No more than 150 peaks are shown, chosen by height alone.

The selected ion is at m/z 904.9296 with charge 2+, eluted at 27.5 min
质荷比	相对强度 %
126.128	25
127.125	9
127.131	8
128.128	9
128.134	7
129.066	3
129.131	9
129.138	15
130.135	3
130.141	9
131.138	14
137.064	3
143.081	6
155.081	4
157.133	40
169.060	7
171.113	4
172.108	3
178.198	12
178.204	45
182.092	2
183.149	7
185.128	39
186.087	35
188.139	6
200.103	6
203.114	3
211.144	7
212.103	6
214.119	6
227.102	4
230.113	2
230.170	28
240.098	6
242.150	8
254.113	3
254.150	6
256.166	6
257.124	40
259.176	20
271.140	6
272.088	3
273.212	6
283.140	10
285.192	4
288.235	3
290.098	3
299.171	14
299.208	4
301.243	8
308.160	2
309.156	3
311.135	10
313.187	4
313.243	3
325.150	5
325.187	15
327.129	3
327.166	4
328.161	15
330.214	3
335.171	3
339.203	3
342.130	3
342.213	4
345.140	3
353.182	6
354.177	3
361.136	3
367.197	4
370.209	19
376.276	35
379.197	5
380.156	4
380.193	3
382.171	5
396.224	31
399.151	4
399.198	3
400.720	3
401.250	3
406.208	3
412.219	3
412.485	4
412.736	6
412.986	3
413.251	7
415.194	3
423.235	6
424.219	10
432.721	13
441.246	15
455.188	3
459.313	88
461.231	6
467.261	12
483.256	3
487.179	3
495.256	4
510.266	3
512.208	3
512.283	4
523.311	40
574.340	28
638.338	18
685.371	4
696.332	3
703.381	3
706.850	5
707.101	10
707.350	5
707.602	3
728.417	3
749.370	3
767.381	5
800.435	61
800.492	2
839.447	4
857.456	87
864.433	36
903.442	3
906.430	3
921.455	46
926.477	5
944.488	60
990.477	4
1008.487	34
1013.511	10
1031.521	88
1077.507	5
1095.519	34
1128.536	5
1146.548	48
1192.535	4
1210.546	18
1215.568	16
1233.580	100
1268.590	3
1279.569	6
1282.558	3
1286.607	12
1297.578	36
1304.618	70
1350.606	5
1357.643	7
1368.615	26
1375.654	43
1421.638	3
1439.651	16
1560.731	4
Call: ALGQAASDSSGPEDM(ox)K(tmt)
Confidence: 0.99
Modifications: oxidation on M15 and a TMT 6/10/11-plex tag on K16
Monoisotopic mass: 1807.8461 Da
Precursor error: -0.8 ppm
Explained intensity: 73%
Bond coverage: 14 of 15
Protein: BOS complex subunit NOMO1 (Nomo1, Q6GQT9)
Neutral mass: 1807.845 Da
Order not fixed by the main ion series: A1-L2
Explained peaks:
- 376.276: y1
- 523.311: y2
- 638.338: y3
- 767.381: y4
- 864.433: y5
- 921.455: y6
- 1008.487: y7
- 1095.519: y8
- 1210.546: y9
- 1297.578: y10
- 1368.615: y11
- 1439.651: y12
- 185.128: b2
- 242.150: b3
- 370.209: b4
- 441.246: b5
- 512.283: b6
- 459.313: y2-CH4SO
- 574.340: y3-CH4SO
- 703.381: y4-CH4SO
- 749.370: y4-H2O
- 800.435: y5-CH4SO
- 857.456: y6-CH4SO
- 944.488: y7-CH4SO
- 990.477: y7-H2O
- 1031.521: y8-CH4SO
- 1077.507: y8-H2O
- 1146.548: y9-CH4SO
- 1192.535: y9-H2O
- 1233.580: y10-CH4SO
- 1279.569: y10-H2O
- 1304.618: y11-CH4SO
- 1350.606: y11-H2O
- 1375.654: y12-CH4SO
- 1421.638: y12-H2O
- 1560.731: y14-CH4SO
- 353.182: b4-NH3
- 423.235: b5-H2O
- 424.219: b5-NH3
- 495.256: b6-NH3
- 696.332: b8-H2O
- 157.133: a2
- 342.213: a4
- 413.251: a5
- 212.103: internal AAS-H2O
- 230.113: internal AAS
- 257.124: internal GQA
- 271.140: internal QAA
- 272.088: internal SDS-H2O
- 290.098: internal SDS
- 299.171: internal LGQ
- 328.161: internal GQAA
- 342.130: internal PED
- 345.140: internal AASD
- 361.136: internal ASDS
- 399.151: internal GPED
- 230.170: intact tag
- 126.128: reporter ion
- 127.125: reporter ion
- 127.131: reporter ion
- 128.128: reporter ion
- 128.134: reporter ion
- 129.131: reporter ion
- 129.138: reporter ion
- 130.135: reporter ion
- 130.141: reporter ion
- 131.138: reporter ion

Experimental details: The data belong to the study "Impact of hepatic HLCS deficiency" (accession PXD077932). Sample origin: Mus musculus. Sample conditions: run type: fraction series; material: liver; genotype: Hlcs floxed; time: 24 h fasted; tmt mix: eGFP-injected control and iCre-injected Hlcs liver knockout; fraction: 17. Enzymatic digestion was performed using trypsin. Spectra were acquired by HCD fragmentation; the instrument was Orbitrap Fusion Lumos.